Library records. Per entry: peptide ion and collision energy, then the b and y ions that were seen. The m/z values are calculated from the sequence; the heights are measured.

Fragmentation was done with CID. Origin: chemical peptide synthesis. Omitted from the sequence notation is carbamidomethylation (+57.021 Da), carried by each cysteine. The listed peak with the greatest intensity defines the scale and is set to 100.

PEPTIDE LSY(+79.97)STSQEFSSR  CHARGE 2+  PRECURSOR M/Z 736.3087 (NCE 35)
-----
1) {262.151, 10.0} [y2]
2) {349.183, 56.0} [y3]
3) {444.153, 27.0} [b3]
4) {471.220, 1.0} [y8^2]
5) {496.251, 90.0} [y4]
6) {514.736, 1.0} [y9^2]
7) {531.185, 22.0} [b4]
8) {625.294, 98.0} [y5]
9) {632.233, 7.0} [b5]
10) {636.251, 28.0} [y10^2]
11) {679.767, 44.0} [y11^2]
12) {719.265, 14.0} [b6]
13) {753.353, 51.0} [y6]
14) {840.385, 100.0} [y7]
15) {847.323, 19.0} [b7]
16) {941.432, 69.0} [y8]
17) {976.366, 22.0} [b8]
18) {1028.464, 87.0} [y9]
19) {1123.434, 25.0} [b9]
20) {1210.466, 6.0} [b10]
21) {1271.494, 30.0} [y10]
22) {1297.498, 3.0} [b11]
23) {1358.526, 6.0} [y11]
-----

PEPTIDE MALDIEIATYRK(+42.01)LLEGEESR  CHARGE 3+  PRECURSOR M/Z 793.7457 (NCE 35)
-----
1) {262.151, 3.0} [y2]
2) {316.169, 5.0} [b3]
3) {391.194, 6.0} [y3]
4) {410.196, 1.0} [y7^2]
5) {431.196, 11.0} [b4]
6) {520.236, 7.0} [y4]
7) {544.280, 10.0} [b5]
8) {551.791, 2.0} [y9^2]
9) {577.258, 48.0} [y5]
10) {629.841, 8.0} [y10^2]
11) {639.332, 6.0} [b11^2]
12) {673.323, 13.0} [b6]
13) {706.300, 54.0} [y6]
14) {711.373, 15.0} [y11^2]
15) {724.384, 64.0} [b12^2]
16) {761.897, 35.0} [y12^2]
17) {780.926, 20.0} [b13^2]
18) {786.407, 3.0} [b7]
19) {797.415, 1.0} [y13^2]
20) {819.384, 35.0} [y7]
21) {837.468, 31.0} [b14^2]
22) {853.957, 35.0} [y14^2]
23) {857.444, 8.0} [b8]
24) {901.990, 33.0} [b15^2]
25) {918.479, 65.0} [y15^2]
26) {930.500, 3.0} [b16^2]
27) {932.468, 9.0} [y8]
28) {958.491, 3.0} [b9]
29) {975.021, 61.0} [y16^2]
30) {995.022, 5.0} [b17^2]
31) {1032.534, 60.0} [y17^2]
32) {1059.543, 3.0} [b18^2]
33) {1089.076, 100.0} [y18^2]
34) {1102.574, 8.0} [y9]
35) {1103.059, 11.0} [b19^2]
36) {1121.555, 2.0} [b10]
37) {1124.595, 31.0} [y19^2]
38) {1277.656, 3.0} [b11]
39) {1447.761, 1.0} [b12]
40) {1560.845, 2.0} [b13]
-----

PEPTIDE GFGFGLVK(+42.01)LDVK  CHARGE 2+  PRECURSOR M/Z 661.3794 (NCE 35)
-----
1) {205.097, 4.0} [b2]
2) {246.181, 23.0} [y2]
3) {262.119, 13.0} [b3]
4) {361.208, 36.0} [y3]
5) {372.237, 2.0} [y6^2]
6) {409.187, 12.0} [b4]
7) {424.737, 2.0} [b8^2]
8) {428.779, 2.0} [y7^2]
9) {457.289, 6.0} [y8^2]
10) {466.208, 9.0} [b5]
11) {474.292, 34.0} [y4]
12) {481.279, 4.0} [b9^2]
13) {530.824, 30.0} [y9^2]
14) {538.792, 60.0} [b10^2]
15) {559.334, 31.0} [y10^2]
16) {579.293, 42.0} [b6]
17) {588.327, 8.0} [b11^2]
18) {632.869, 50.0} [y11^2]
19) {644.398, 100.0} [y5]
20) {678.361, 25.0} [b7]
21) {743.466, 88.0} [y6]
22) {848.466, 29.0} [b8]
23) {856.550, 21.0} [y7]
24) {913.572, 74.0} [y8]
25) {961.551, 36.0} [b9]
26) {1060.640, 8.0} [y9]
27) {1076.578, 45.0} [b10]
28) {1117.662, 13.0} [y10]
29) {1175.646, 39.0} [b11]
-----

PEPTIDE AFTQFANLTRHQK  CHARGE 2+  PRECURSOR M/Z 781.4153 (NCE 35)
-----
1) {275.171, 5.0} [y2]
2) {320.160, 3.0} [b3]
3) {412.230, 12.0} [y3]
4) {448.219, 3.0} [b4]
5) {484.275, 3.0} [y8^2]
6) {557.809, 7.0} [y9^2]
7) {568.331, 20.0} [y4]
8) {575.804, 2.0} [b10^2]
9) {595.287, 11.0} [b5]
10) {621.839, 7.0} [y10^2]
11) {644.333, 14.0} [b11^2]
12) {666.325, 4.0} [b6]
13) {669.379, 27.0} [y5]
14) {672.363, 36.0} [y11^2]
15) {708.363, 100.0} [b12^2]
16) {745.897, 7.0} [y12^2]
17) {893.452, 6.0} [b8]
18) {896.506, 28.0} [y7]
19) {967.543, 36.0} [y8]
20) {994.499, 2.0} [b9]
21) {1114.612, 24.0} [y9]
22) {1150.600, 46.0} [b10]
23) {1242.670, 5.0} [y10]
24) {1287.659, 35.0} [b11]
25) {1343.718, 3.0} [y11]
26) {1415.718, 2.0} [b12]
-----

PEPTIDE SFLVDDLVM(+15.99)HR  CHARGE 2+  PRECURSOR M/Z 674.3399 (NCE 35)
-----
1) {235.108, 26.0} [b2]
2) {312.178, 13.0} [y2]
3) {336.187, 1.0} [y5^2]
4) {348.192, 41.0} [b3]
5) {393.700, 5.0} [y6^2]
6) {447.260, 11.0} [b4]
7) {451.213, 9.0} [y7^2]
8) {459.213, 38.0} [y3]
9) {500.748, 37.0} [y8^2]
10) {557.290, 70.0} [y9^2]
11) {558.282, 40.0} [y4]
12) {562.287, 8.0} [b5]
13) {630.824, 6.0} [y10^2]
14) {677.314, 2.0} [b6]
15) {786.393, 44.0} [y6]
16) {790.398, 8.0} [b7]
17) {889.467, 6.0} [b8]
18) {901.420, 100.0} [y7]
19) {1000.488, 51.0} [y8]
20) {1036.502, 3.0} [b9]
21) {1113.572, 14.0} [y9]
22) {1173.561, 8.0} [b10]
-----

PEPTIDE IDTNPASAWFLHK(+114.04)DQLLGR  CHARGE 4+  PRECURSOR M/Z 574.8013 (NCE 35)
-----
1) {229.118, 13.0} [b2]
2) {229.658, 2.0} [y4^2]
3) {232.140, 2.0} [y2]
4) {293.687, 1.0} [y5^2]
5) {330.166, 2.0} [b3]
6) {345.224, 10.0} [y3]
7) {398.563, 1.0} [y9^3]
8) {444.209, 5.0} [b4]
9) {447.586, 3.0} [y10^3]
10) {458.309, 7.0} [y4]
11) {472.270, 3.0} [y7^2]
12) {509.612, 18.0} [y11^3]
13) {532.604, 4.0} [b13^3]
14) {533.291, 5.0} [y12^3]
15) {540.799, 4.0} [y8^2]
16) {541.262, 9.0} [b5]
17) {562.302, 6.0} [y13^3]
18) {586.367, 7.0} [y5]
19) {597.341, 10.0} [y9^2]
20) {612.299, 5.0} [b6]
21) {618.332, 100.0} [y15^3]
22) {651.327, 3.0} [b16^3]
23) {656.346, 28.0} [y16^3]
24) {670.875, 29.0} [y10^2]
25) {677.333, 12.0} [b12^2]
26) {690.029, 74.0} [y17^3]
27) {699.331, 2.0} [b7]
28) {708.029, 9.0} [b18^3]
29) {728.371, 73.0} [y18^3]
30) {763.915, 41.0} [y11^2]
31) {770.368, 9.0} [b8]
32) {799.434, 9.0} [y12^2]
33) {842.950, 41.0} [y13^2]
34) {878.468, 3.0} [y14^2]
35) {919.945, 2.0} [b15^2]
36) {926.995, 23.0} [y15^2]
37) {984.016, 3.0} [y16^2]
-----

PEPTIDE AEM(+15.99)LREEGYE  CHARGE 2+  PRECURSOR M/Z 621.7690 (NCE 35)
-----
1) {201.087, 5.3} [b2]
2) {311.124, 17.9} [y2]
3) {348.122, 8.4} [b3]
4) {368.145, 16.8} [y3]
5) {373.679, 6.3} [b6^2]
6) {438.200, 3.2} [b7^2]
7) {448.211, 7.4} [y7^2]
8) {461.206, 9.5} [b4]
9) {466.711, 10.5} [b8^2]
10) {497.188, 15.8} [y4]
11) {521.729, 21.1} [y8^2]
12) {548.242, 100.0} [b9^2]
13) {586.250, 35.8} [y9^2]
14) {626.230, 1.1} [y5]
15) {746.350, 20.0} [b6]
16) {782.332, 16.8} [y6]
17) {875.393, 64.2} [b7]
18) {895.416, 21.1} [y7]
19) {932.414, 38.9} [b8]
20) {1042.451, 12.6} [y8]
21) {1095.478, 66.3} [b9]
-----

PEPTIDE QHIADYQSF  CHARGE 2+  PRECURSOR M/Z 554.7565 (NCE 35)
-----
1) {166.086, 22.9} [y1]
2) {253.118, 51.4} [y2]
3) {283.140, 4.3} [b5^2]
4) {364.672, 4.3} [b6^2]
5) {379.209, 7.1} [b3]
6) {381.177, 10.0} [y3]
7) {428.701, 21.4} [b7^2]
8) {450.246, 15.7} [b4]
9) {472.217, 100.0} [b8^2]
10) {490.727, 85.7} [y8^2]
11) {544.240, 12.9} [y4]
12) {565.273, 8.6} [b5]
13) {659.267, 5.7} [y5]
14) {728.336, 17.1} [b6]
15) {730.304, 4.3} [y6]
16) {843.388, 8.6} [y7]
17) {856.395, 72.9} [b7]
18) {943.427, 32.9} [b8]
-----

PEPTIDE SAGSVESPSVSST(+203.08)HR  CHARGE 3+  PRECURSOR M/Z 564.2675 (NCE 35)
-----
1) {216.098, 2.0} [b3]
2) {303.130, 4.0} [b4]
3) {402.198, 6.0} [b5]
4) {488.738, 1.0} [y7^2]
5) {531.241, 3.0} [b6]
6) {537.265, 17.0} [y8^2]
7) {580.781, 12.0} [y9^2]
8) {618.273, 1.0} [b7]
9) {645.302, 30.0} [y10^2]
10) {694.836, 18.0} [y11^2]
11) {703.337, 2.0} [y4]
12) {738.352, 8.0} [y12^2]
13) {758.842, 4.0} [b14^2]
14) {766.863, 100.0} [y13^2]
-----

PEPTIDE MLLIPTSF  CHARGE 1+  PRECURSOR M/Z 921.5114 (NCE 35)
-----
1) {354.166, 1.0} [y3]
2) {358.216, 8.0} [b3]
3) {451.219, 100.0} [y4]
4) {471.300, 7.0} [b4]
5) {564.303, 6.0} [y5]
6) {669.400, 2.0} [b6]
7) {677.387, 5.0} [y6]
8) {756.432, 12.0} [b7]
9) {790.471, 2.0} [y7]
-----

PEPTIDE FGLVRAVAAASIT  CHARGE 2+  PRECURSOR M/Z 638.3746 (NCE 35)
-----
1) {233.150, 10.0} [y2]
2) {318.181, 4.0} [b3]
3) {320.182, 18.0} [y3]
4) {391.219, 18.0} [y4]
5) {417.250, 14.0} [b4]
6) {430.253, 2.0} [y9^2]
7) {443.269, 6.0} [b9^2]
8) {462.256, 12.0} [y5]
9) {478.787, 28.0} [b10^2]
10) {479.788, 6.0} [y10^2]
11) {522.303, 52.0} [b11^2]
12) {533.293, 16.0} [y6]
13) {536.330, 8.0} [y11^2]
14) {564.840, 60.0} [y12^2]
15) {573.351, 14.0} [b5]
16) {578.846, 90.0} [b12^2]
17) {644.388, 2.0} [b6]
18) {743.456, 36.0} [b7]
19) {814.493, 30.0} [b8]
20) {859.500, 38.0} [y9]
21) {885.531, 48.0} [b9]
22) {956.568, 100.0} [b10]
23) {958.568, 4.0} [y10]
24) {1043.600, 46.0} [b11]
25) {1156.684, 6.0} [b12]
-----

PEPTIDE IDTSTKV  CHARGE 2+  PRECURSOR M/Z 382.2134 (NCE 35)
-----
1) {118.086, 5.6} [y1]
2) {229.118, 52.8} [b2]
3) {323.674, 5.6} [b6^2]
4) {330.166, 8.3} [b3]
5) {347.229, 5.6} [y3]
6) {434.261, 13.9} [y4]
7) {518.246, 5.6} [b5]
8) {535.309, 100.0} [y5]
9) {646.341, 16.7} [b6]
10) {650.336, 25.0} [y6]
-----

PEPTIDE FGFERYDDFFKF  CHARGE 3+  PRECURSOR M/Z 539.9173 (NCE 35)
-----
1) {166.086, 2.0} [y1]
2) {205.097, 7.0} [b2]
3) {294.181, 2.0} [y2]
4) {294.663, 2.0} [y4^2]
5) {352.166, 2.0} [b3]
6) {409.690, 3.0} [y6^2]
7) {441.250, 6.0} [y3]
8) {458.203, 7.0} [b7^2]
9) {481.208, 6.0} [b4]
10) {491.221, 2.0} [y7^2]
11) {515.717, 6.0} [b8^2]
12) {569.272, 5.0} [y8^2]
13) {588.318, 7.0} [y4]
14) {589.251, 5.0} [b9^2]
15) {633.793, 25.0} [y9^2]
16) {662.785, 2.0} [b10^2]
17) {703.345, 5.0} [y5]
18) {707.327, 87.0} [y10^2]
19) {726.833, 8.0} [b11^2]
20) {735.838, 100.0} [y11^2]
21) {818.372, 2.0} [y6]
22) {1030.427, 2.0} [b8]
23) {1177.495, 3.0} [b9]
24) {1324.563, 3.0} [b10]
-----

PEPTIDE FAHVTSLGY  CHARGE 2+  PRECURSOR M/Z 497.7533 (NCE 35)
-----
1) {182.081, 53.0} [y1]
2) {239.103, 82.0} [y2]
3) {352.187, 10.0} [y3]
4) {356.172, 7.0} [b3]
5) {378.706, 3.0} [b7^2]
6) {407.216, 13.0} [b8^2]
7) {424.219, 1.0} [y8^2]
8) {439.219, 13.0} [y4]
9) {455.240, 14.0} [b4]
10) {540.266, 12.0} [y5]
11) {556.288, 16.0} [b5]
12) {639.335, 2.0} [y6]
13) {643.320, 12.0} [b6]
14) {756.404, 85.0} [b7]
15) {776.394, 2.0} [y7]
16) {813.425, 100.0} [b8]
-----